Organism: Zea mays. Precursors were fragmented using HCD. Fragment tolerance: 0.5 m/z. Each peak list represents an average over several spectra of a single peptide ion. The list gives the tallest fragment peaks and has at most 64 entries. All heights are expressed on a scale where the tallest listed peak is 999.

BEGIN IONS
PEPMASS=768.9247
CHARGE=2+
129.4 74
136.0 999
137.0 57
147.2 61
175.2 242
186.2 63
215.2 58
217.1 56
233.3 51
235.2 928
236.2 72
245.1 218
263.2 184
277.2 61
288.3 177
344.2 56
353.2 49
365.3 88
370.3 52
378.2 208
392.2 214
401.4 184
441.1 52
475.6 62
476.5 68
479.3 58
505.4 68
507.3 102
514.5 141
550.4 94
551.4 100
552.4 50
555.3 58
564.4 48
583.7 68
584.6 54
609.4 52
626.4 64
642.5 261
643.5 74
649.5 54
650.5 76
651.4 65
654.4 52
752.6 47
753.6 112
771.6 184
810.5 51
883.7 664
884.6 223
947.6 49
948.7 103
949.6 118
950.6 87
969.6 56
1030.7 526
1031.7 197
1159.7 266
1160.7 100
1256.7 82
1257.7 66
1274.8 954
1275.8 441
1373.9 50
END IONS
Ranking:
1. YVDEFIQQLLIR [very high, 99%]
Modifications: none | Intensity explained: 64% | Order taken from the database: I6-Q7
Fragment annotation:
ion	m/z
y1	175.2
a2	235.2
b2-18	245.1
b2	263.2
y2	288.3
b3	378.2
y3	401.4
a4	479.3
b4	507.3
y4	514.5
a5	626.4
y5	642.5
y5 isotope	643.5
b5	654.4
y6-18	752.6
y6-17	753.6
y7	883.7
y7 isotope	884.6
y8	1030.7
y8 isotope	1031.7
y9	1159.7
y9 isotope	1160.7
y10-18	1256.7
y10	1274.8
y10 isotope	1275.8
y11	1373.9